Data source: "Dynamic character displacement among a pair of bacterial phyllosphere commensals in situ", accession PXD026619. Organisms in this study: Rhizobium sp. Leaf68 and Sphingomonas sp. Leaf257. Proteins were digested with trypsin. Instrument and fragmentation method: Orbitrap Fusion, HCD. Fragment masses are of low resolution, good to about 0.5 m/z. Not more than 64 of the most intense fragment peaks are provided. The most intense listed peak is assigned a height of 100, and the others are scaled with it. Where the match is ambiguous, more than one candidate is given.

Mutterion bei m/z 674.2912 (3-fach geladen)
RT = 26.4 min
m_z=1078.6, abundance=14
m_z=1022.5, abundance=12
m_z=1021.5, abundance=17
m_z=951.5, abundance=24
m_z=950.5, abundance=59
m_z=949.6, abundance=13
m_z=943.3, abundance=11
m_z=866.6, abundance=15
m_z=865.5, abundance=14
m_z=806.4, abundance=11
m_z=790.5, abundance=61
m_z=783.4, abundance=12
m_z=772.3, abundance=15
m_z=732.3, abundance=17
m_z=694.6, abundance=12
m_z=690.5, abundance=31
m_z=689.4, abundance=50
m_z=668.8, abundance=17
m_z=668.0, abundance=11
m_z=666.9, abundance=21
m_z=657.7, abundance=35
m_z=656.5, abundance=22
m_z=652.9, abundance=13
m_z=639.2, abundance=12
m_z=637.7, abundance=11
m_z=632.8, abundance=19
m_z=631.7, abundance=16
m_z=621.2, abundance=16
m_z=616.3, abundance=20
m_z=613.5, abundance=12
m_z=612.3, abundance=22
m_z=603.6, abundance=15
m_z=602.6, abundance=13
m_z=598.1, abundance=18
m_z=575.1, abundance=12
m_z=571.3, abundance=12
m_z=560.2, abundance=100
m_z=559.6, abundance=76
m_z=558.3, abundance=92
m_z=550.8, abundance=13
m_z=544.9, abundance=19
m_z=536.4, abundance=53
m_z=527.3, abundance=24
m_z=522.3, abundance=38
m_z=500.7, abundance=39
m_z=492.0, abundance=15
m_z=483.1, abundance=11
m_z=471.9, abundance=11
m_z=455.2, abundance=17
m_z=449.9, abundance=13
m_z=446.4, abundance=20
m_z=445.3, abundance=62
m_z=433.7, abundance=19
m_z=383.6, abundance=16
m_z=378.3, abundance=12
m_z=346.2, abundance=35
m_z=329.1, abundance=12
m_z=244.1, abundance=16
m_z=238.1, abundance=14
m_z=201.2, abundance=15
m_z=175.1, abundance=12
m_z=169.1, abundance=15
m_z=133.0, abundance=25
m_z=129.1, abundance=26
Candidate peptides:
#1 KGC(+57.02)DHGQC(+57.02)GAC(+57.02)TMLVNGR (prob. 0.99)
Elemental formula: C77H129N29O27S4; Calculated monoisotopic mass: 2019.8496 Da; Precursor error: +1.1 ppm; Matched intensity: 51%; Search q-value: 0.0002; Observed mass: 2019.852 Da; Order taken from the database: K1-Q7, V15-G17
Annotation:
mz,ion
169.1,b2-NH3
175.1,y1
346.2,y3 or b3
445.3,y4
446.4,y4+i
500.7,b9²⁺
527.3,b10-H2O²⁺
536.4,b10²⁺
558.3,y5
559.6,y15³⁺ or b15³⁺
616.3,b11²⁺ or b17³⁺
657.7,b12-H2O²⁺
666.9,b12²⁺
689.4,y6
732.3,b13²⁺
783.4,b7
790.5,y7
943.3,b8
950.5,y8
951.5,y8+i
1021.5,y9
1022.5,y9+i
1078.6,y10